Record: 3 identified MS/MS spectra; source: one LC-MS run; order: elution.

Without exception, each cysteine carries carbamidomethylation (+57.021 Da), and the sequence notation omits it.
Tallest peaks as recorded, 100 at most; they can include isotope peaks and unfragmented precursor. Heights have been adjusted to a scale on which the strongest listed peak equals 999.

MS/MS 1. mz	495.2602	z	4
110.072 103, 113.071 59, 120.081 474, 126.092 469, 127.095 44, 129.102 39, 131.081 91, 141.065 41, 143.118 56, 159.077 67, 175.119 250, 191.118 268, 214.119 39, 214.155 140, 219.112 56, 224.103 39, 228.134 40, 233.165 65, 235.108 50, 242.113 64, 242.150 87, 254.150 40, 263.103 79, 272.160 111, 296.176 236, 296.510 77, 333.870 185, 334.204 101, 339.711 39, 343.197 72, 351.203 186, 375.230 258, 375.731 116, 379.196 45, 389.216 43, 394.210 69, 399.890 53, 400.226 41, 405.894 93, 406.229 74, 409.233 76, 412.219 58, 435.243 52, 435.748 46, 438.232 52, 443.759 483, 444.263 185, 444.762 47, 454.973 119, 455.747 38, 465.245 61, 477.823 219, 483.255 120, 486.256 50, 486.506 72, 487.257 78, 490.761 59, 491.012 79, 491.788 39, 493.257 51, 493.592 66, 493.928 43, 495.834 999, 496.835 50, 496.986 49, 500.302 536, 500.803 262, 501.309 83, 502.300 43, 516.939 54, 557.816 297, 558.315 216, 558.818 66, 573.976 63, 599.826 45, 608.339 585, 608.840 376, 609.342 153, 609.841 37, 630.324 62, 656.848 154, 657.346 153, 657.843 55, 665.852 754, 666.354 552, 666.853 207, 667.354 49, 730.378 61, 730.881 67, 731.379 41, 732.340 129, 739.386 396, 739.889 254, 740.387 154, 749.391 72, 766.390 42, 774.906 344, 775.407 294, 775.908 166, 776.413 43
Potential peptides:
1. [Acetyl]-GTTKAFDTDIHALRPHR [0.95]
Explained peaks: 175.119: y1, 409.233: y3, 339.711: y5^2+, 375.230: y6^2+, 443.759: y7^2+, 296.176: y7^3+, 500.302: y8^2+, 333.870: y8^3+, 557.816: y9^2+, 608.339: y10^2+, 405.894: y10^3+, 665.852: y11^2+, 739.386: y12^2+, 493.257: y12^3+, 774.906: y13^2+, 516.939: y13^3+, 435.243: y7-NH3^2+, 491.788: y8-NH3^2+, 599.826: y10-NH3^2+, 656.848: y11-H2O^2+, 730.378: y12-H2O^2+, 730.881: y12-NH3^2+, 766.390: y13-NH3^2+, 412.219: b4-H2O, 483.255: b5-H2O, 630.324: b6-H2O, 490.761: p-H2O^4+, 191.118: internal-AF-CO, 219.112: internal-AF, 235.108: internal-FD-CO, 263.103: internal-FD, 110.072: Imm-H, 120.081: Imm-F, 296.510: y7^3+ isotope, 334.204: y8^3+ isotope, 375.731: y6^2+ isotope, 406.229: y10^3+ isotope, 435.748: y7-NH3^2+ isotope, 444.263: y7^2+ isotope, 444.762: y7^2+ 2nd isotope, 491.012: p-H2O^4+ isotope, 493.592: y12^3+ isotope, 493.928: y12^3+ 2nd isotope, 500.803: y8^2+ isotope, 501.309: y8^2+ 2nd isotope, 558.315: y9^2+ isotope, 558.818: y9^2+ 2nd isotope, 608.840: y10^2+ isotope, 609.342: y10^2+ 2nd isotope, 609.841: y10^2+ 3rd isotope, 657.346: y11-H2O^2+ isotope, 657.843: y11-H2O^2+ 2nd isotope, 666.354: y11^2+ isotope, 666.853: y11^2+ 2nd isotope, 667.354: y11^2+ 3rd isotope, 731.379: y12-NH3^2+ isotope, 739.889: y12^2+ isotope, 740.387: y12^2+ 2nd isotope, 775.407: y13^2+ isotope, 775.908: y13^2+ 2nd isotope, 776.413: y13^2+ 3rd isotope

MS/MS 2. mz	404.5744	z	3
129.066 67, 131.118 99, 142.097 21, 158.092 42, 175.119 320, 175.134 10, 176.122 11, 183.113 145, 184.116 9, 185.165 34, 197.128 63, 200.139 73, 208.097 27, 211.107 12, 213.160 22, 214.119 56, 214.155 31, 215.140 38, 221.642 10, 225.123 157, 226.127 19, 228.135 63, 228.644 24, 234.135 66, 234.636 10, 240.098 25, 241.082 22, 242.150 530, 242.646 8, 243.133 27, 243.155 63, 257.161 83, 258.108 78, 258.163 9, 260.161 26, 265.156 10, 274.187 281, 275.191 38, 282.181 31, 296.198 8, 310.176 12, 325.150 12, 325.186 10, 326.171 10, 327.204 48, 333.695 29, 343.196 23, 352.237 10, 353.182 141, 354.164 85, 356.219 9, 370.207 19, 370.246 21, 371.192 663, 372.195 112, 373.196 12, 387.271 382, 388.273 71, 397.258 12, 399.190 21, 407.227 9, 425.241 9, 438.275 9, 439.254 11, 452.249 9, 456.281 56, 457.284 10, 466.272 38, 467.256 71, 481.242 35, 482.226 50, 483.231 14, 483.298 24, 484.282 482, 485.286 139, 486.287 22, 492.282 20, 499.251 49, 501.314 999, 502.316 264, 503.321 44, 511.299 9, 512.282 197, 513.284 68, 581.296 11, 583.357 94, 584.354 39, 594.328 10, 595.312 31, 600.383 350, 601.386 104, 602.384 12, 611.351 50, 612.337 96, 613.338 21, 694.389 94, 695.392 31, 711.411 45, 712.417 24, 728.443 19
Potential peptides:
1. LQELQVNLVR [0.99]
Explained peaks: 175.119: y1, 274.187: y2, 387.271: y3, 501.314: y4, 600.383: y5, 728.443: y6, 242.150: b2, 371.192: b3, 612.337: b5, 711.411: b6, 158.092: y1-NH3, 257.161: y2-NH3, 370.246: y3-NH3, 242.646: y4-NH3^2+, 583.357: y5-NH3, 225.123: b2-NH3, 353.182: b3-H2O, 354.164: b3-NH3, 594.328: b5-H2O, 595.312: b5-NH3, 214.155: a2, 343.196: a3, 185.165: internal-LV-CO, 200.139: internal-QV-CO, 213.160: internal-LV, 214.119: internal-VN, 215.140: internal-EL-CO, 228.135: internal-QV, 240.098: internal-QE-H2O, 243.133: internal-EL, 258.108: internal-QE, 327.204: internal-VNL, 499.251: internal-QELQ, 176.122: y1 isotope, 226.127: b2-NH3 isotope, 243.155: b2 isotope, 258.163: y2-NH3 isotope, 275.191: y2 isotope, 372.195: b3 isotope, 373.196: b3 2nd isotope, 388.273: y3 isotope, 502.316: y4 isotope, 503.321: y4 2nd isotope, 601.386: y5 isotope, 602.384: y5 2nd isotope, 613.338: b5 isotope, 712.417: b6 isotope

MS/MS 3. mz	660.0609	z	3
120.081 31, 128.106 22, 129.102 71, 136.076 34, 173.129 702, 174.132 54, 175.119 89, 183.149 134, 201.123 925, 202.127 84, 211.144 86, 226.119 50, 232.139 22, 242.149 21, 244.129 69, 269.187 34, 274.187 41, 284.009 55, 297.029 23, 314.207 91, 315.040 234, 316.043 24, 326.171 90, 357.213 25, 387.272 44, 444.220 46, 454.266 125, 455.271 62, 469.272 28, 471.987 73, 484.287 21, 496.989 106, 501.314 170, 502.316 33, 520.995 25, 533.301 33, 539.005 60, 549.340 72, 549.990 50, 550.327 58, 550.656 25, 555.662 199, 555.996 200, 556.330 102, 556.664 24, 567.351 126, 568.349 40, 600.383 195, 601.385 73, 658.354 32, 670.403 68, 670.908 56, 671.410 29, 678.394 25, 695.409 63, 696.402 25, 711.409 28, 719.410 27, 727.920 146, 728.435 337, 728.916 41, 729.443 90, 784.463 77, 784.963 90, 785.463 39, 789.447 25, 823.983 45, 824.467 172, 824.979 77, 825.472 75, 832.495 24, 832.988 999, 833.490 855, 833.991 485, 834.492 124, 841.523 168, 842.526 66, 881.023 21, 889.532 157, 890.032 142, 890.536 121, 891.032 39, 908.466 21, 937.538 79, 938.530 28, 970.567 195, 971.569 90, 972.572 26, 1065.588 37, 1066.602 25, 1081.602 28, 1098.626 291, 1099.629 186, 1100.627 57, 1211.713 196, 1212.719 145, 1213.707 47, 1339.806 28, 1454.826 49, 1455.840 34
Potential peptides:
1. TVIPIN[Deamidated]KLQELQVNLVR [0.99]
Explained peaks: 175.119: y1, 274.187: y2, 387.272: y3, 501.314: y4, 600.383: y5, 728.435: y6, 841.523: y7, 970.567: y8, 1098.626: y9, 1211.713: y10, 1339.806: y11, 670.403: y11^2+, 1454.826: y12, 727.920: y12^2+, 784.463: y13^2+, 832.988: y14^2+, 555.662: y14^3+, 889.532: y15^2+, 201.123: b2, 314.207: b3, 484.287: y4-NH3, 711.409: y6-NH3, 1081.602: y9-NH3, 719.410: y12-NH3^2+, 823.983: y14-H2O^2+, 824.467: y14-NH3^2+, 881.023: y15-NH3^2+, 173.129: a2, 183.149: internal-IP-CO, 211.144: internal-IP, 242.149: internal-LQ, 244.129: internal-N[Deamidated]K, 326.171: internal-PIN[Deamidated], 357.213: internal-IN[Deamidated]K, 454.266: internal-PIN[Deamidated]K, 567.351: internal-PIN[Deamidated]KL, 695.409: internal-PIN[Deamidated]KLQ, 174.132: a2 isotope, 202.127: b2 isotope, 455.271: internal-PIN[Deamidated]K isotope, 502.316: y4 isotope, 555.996: y14^3+ isotope, 556.330: y14^3+ 2nd isotope, 556.664: y14^3+ 3rd isotope, 568.349: internal-PIN[Deamidated]KL isotope, 601.385: y5 isotope, 670.908: y11^2+ isotope, 671.410: y11^2+ 2nd isotope, 729.443: y6 isotope, 784.963: y13^2+ isotope, 785.463: y13^2+ 2nd isotope, 833.490: y14^2+ isotope, 833.991: y14^2+ 2nd isotope, 834.492: y14^2+ 3rd isotope, 842.526: y7 isotope, 890.032: y15^2+ isotope, 890.536: y15^2+ 2nd isotope, 891.032: y15^2+ 3rd isotope, 971.569: y8 isotope, 972.572: y8 2nd isotope, 1099.629: y9 isotope, 1100.627: y9 2nd isotope, 1212.719: y10 isotope, 1455.840: y12 isotope

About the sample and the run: Source organism: Homo sapiens. Proteolysis: trypsin. The experiment used HCD for fragmentation.